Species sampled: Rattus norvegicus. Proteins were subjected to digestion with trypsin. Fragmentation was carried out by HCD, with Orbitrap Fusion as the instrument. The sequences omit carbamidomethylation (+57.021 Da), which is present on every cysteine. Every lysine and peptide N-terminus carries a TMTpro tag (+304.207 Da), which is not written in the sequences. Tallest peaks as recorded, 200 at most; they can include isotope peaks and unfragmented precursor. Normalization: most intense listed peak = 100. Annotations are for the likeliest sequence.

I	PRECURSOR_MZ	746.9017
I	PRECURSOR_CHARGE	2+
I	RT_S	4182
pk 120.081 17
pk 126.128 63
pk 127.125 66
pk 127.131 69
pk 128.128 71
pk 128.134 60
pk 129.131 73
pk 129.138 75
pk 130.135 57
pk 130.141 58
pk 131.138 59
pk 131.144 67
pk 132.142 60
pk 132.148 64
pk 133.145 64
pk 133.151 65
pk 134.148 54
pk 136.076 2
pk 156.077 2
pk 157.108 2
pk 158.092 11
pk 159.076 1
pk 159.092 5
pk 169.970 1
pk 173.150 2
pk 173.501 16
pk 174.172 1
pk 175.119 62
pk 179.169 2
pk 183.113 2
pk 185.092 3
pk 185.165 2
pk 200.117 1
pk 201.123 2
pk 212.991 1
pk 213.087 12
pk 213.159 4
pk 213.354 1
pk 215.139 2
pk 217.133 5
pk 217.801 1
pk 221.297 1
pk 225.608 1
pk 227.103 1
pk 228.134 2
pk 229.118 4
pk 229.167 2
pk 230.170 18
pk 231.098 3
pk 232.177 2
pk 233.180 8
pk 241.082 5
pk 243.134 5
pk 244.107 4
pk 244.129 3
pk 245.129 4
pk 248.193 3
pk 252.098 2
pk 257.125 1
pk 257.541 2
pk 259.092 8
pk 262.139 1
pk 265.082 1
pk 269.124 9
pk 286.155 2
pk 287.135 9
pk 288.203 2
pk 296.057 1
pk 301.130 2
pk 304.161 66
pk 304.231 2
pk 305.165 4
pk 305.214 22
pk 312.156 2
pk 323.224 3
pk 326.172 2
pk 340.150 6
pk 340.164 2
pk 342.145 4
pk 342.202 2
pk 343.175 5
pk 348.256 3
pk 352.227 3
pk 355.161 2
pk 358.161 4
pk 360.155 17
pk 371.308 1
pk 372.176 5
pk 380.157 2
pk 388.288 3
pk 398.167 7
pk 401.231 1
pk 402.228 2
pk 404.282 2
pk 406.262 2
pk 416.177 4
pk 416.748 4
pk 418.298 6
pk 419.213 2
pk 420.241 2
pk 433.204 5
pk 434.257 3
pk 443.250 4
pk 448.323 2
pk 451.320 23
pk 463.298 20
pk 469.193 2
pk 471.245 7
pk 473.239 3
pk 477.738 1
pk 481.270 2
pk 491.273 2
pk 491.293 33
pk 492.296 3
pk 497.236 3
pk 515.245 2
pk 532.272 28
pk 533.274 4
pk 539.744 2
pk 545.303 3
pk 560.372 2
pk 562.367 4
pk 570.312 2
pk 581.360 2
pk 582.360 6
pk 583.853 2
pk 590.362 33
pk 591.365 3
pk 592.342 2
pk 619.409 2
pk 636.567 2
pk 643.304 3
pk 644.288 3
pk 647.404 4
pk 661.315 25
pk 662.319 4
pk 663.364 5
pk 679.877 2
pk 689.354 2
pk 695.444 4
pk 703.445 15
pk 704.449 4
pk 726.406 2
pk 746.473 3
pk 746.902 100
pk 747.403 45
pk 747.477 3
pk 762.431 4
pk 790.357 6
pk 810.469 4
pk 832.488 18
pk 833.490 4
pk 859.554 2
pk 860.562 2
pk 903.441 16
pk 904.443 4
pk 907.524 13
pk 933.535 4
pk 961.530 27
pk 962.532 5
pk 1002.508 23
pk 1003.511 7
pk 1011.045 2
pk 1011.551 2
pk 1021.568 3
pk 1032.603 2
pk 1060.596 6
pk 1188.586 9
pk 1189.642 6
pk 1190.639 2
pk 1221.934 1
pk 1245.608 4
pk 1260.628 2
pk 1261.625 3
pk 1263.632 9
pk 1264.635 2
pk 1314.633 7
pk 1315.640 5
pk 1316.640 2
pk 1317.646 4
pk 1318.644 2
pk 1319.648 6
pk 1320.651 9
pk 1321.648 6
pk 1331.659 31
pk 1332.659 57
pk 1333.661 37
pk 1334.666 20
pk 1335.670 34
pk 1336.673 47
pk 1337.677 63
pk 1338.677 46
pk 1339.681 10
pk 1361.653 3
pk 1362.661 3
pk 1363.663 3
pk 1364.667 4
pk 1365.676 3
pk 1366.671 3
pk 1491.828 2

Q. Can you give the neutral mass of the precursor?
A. Take the m/z, subtract 1.00728, multiply what remains by 2, and you get 1491.789 Da.

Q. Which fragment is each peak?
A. reporter (126.128), reporter (127.125), reporter (127.131), reporter (128.128), reporter (128.134), reporter (129.131), reporter (129.138), reporter (130.135), reporter (130.141), reporter (131.138), reporter (131.144), reporter (132.142), reporter (132.148), reporter (133.145), reporter (133.151), reporter (134.148), y1-H2O (157.108), y1-NH3 (158.092), imm. W (159.092), y1 (175.119), internal VL-CO (185.165), internal EV-CO (201.123), internal VL (213.159), internal LE-CO (215.139), internal EV (229.118), internal EE-CO (231.098), internal EE-H2O (241.082), internal LE (243.134), internal EE (259.092), y2-NH3 (287.135), y2 (304.161), y2 iso1 (305.165), tag ion (305.214), internal EEV-H2O (340.150), internal VLE (342.202), internal EEV (358.161), internal LEE (372.176), y3-NH3 (416.177), y3 (433.204), a1 (463.298), internal VLEE (471.245), b1 (491.293), b1 iso1 (492.296), y4-NH3 (515.245), y4 (532.272), y4 iso1 (533.274), a2 (562.367), b2 (590.362), b2 iso1 (591.365), y5-H2O (643.304), y5-NH3 (644.288), y5 (661.315), y5 iso1 (662.319), b3 (703.445), b3 iso1 (704.449), precursor²⁺ (746.902), precursor²⁺ iso1 (747.403), y6 (790.357), b4 (832.488), b4 iso1 (833.490), y7 (903.441), y7 iso1 (904.443), a5 (933.535), b5 (961.530), b5 iso1 (962.532), y8 (1002.508), y8 iso1 (1003.511), a6 (1032.603), b6 (1060.596), b7 (1189.642), b7 iso1 (1190.639)

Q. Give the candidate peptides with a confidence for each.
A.
1. WVLEEVEER (99%)